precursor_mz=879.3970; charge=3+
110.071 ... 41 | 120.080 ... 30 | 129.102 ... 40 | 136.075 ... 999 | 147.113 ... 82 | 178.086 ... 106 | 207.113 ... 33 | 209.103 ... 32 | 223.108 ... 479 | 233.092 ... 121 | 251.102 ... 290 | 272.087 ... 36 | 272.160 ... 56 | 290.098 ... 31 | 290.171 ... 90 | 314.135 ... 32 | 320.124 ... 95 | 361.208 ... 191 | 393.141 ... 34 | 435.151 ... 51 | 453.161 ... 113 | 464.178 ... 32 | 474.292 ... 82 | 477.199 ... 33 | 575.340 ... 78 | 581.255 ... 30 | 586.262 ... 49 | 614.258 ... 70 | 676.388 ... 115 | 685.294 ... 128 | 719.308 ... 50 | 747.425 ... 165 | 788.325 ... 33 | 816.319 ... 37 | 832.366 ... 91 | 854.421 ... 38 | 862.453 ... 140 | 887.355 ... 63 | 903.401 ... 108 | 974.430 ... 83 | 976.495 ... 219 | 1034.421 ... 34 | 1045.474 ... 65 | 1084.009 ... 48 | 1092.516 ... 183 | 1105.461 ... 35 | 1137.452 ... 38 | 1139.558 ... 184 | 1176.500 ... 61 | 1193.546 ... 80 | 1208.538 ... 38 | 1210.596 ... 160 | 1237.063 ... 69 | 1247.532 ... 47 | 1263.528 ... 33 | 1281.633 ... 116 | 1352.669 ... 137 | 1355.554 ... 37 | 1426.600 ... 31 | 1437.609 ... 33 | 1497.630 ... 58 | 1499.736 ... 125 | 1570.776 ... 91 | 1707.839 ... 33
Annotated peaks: 147.11: y1; 290.17: y2; 361.21: y3; 474.29: y4; 575.34: y5; 676.39: y6; 747.43: y7; 862.45: y8; 976.50: y9; 1139.56: y10; 1210.60: y11; 1281.63: y12; 1352.67: y13; 1499.74: y14; 1570.78: y15; 1707.84: y16; 854.42: y16 2+; 1092.52: y20 2+; 1193.55: y22 2+; 1237.06: y23 2+; 251.10: b2; 453.16: b4; 1137.45: b10; 1355.55: b12; 1426.60: b13; 1497.63: b14; 129.10: y1-H2O; 272.16: y2-H2O; 1084.01: y20-NH3 2+; 233.09: b2-H2O; 320.12: b3-H2O; 435.15: b4-H2O; 223.11: a2; 209.10: internal HA; 272.09: internal SSD-H2O; 290.10: internal SSD; 314.14: internal PSE; 393.14: internal YND; 464.18: internal AYND; 477.20: internal PSEY; 614.26: internal PSEYH; 685.29: internal PSEYHA; 110.07: Imm-H; 120.08: Imm-F; 136.08: Imm-Y
Ranked matches:
  YSSDPSEYHAFAAAYNDATTIAE[Methyl]K, 90%
Modifications: methylation on E23; Chemical formula: C117H166N28O42; Monoisotopic mass: 2635.1714 Da; Intensity explained: 84%; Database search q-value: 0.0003; Measured neutral mass: 2635.169 Da; Order taken from the database: S3-D4, P5-Y8

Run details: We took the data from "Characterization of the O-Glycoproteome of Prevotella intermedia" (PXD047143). The sample was prepared from Prevotella intermedia ATCC 25611 = DSM 20706. Sample conditions: strain: ATCC 25611. Protein cleavage by trypsin. Instrument of acquisition: Orbitrap Fusion Lumos.